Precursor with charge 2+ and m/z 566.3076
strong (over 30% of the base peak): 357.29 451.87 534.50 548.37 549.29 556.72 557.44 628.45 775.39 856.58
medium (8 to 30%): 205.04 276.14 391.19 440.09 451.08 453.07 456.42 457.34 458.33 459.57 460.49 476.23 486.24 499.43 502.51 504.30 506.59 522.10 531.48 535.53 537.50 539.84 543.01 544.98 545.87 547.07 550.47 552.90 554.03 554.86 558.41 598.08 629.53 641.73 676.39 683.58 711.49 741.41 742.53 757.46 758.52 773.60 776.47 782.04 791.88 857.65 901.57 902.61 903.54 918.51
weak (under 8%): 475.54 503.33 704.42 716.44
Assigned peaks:
357.29,y3
456.42,y4
628.45,y6
741.41,y7
856.58,y8
205.04,b2
276.14,b3
391.19,b4
504.30,b5
676.39,b7
775.39,b8
486.24,b5-H2O
757.46,b8-H2O
629.53,y6+i
742.53,y7+i
758.52,b8-H2O+i
776.47,b8+i
857.65,y8+i
Possible peptides:
* M(ox)GADIATVPLK (99%)
Modifications: oxidation on M1
Calculated monoisotopic mass: 1130.6005 Da
Bond coverage: 6 of 10
Source protein: Probable transaldolase (tal, Q185K3)
Position in protein: 177-187
Protein's organism: Clostridioides difficile

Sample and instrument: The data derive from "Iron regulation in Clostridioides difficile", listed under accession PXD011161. Source organism: Clostridioides difficile 050-P50-2011. Experimental condition: material: cells (cytoplasmic proteome); genotype: wild type; treatment: low iron; dose: 0.2 µM iron; time: exponential growth phase; medium: Clostridium difficile minimal medium (CDMM). Cleavage enzyme: trypsin. Which instrument and fragmentation? LTQ Orbitrap Elite and CID. Fragments were measured at unit resolution, so match them within 0.5 m/z.